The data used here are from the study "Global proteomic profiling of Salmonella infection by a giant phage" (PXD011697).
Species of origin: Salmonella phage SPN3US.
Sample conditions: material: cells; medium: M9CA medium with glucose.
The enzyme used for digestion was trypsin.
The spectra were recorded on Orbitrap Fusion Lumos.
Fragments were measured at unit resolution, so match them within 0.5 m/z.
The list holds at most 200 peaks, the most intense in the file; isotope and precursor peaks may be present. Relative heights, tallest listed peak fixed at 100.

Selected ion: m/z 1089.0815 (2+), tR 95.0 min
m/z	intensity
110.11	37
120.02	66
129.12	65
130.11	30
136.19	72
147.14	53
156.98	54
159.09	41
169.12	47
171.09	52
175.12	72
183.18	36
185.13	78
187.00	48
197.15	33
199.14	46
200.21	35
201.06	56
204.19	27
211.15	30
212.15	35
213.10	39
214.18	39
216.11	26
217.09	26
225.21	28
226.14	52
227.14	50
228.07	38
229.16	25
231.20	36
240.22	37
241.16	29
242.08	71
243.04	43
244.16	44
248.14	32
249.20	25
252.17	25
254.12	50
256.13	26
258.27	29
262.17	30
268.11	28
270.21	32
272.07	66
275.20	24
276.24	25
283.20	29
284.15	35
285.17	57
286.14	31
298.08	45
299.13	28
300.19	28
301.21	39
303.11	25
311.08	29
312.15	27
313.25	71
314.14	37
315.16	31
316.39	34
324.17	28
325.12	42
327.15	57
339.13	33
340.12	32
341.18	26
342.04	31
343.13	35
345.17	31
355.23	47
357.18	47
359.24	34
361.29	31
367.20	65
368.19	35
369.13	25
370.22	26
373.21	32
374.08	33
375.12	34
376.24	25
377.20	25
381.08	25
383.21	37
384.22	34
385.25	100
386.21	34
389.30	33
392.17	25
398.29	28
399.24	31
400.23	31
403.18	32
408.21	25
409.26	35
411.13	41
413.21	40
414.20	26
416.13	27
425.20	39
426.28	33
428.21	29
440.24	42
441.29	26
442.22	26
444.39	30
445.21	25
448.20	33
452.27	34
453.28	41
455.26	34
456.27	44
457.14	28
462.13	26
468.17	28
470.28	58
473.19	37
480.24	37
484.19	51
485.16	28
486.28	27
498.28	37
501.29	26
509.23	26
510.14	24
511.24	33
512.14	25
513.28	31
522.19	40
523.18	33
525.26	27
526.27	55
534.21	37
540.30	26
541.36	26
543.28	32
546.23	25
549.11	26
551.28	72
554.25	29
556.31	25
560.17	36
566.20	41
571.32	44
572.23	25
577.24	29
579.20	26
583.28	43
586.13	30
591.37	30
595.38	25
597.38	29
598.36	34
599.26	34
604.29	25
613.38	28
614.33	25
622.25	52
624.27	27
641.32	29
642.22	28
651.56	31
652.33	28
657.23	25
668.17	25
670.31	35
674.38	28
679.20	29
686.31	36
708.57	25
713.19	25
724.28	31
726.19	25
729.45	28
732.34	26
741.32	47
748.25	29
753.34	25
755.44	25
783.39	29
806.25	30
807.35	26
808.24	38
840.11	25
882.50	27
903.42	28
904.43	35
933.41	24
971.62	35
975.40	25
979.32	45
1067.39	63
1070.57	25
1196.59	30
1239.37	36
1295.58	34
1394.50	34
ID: SPSLLDGIVVEYYGTPTPLR - 95%
Modified residues: none
Formula: C100H157N23O31
Error: +3.2 ppm
Termini: one end was not made by the enzyme
Order not fixed by the main ion series: S1-P2, E11-Y12, G14-T15, T17-L19
Peak labels: y1 at 175.12; y4 at 486.28; y5 at 583.28; y7 at 741.32; y8 at 904.43; y10 at 1196.59; y11 at 1295.58; b2 at 185.13; b3 at 272.07; b5 at 498.28; b6 at 613.38; b7 at 670.31; b8 at 783.39; b9 at 882.50; y2-H2O at 270.21; b3-H2O at 254.12; b5-H2O at 480.24; b6-H2O at 595.38; a3 at 244.16; a8 at 755.44; b4-H2O or y3-H2O at 367.20; y3 or b4 at 385.25; immonium Y at 136.19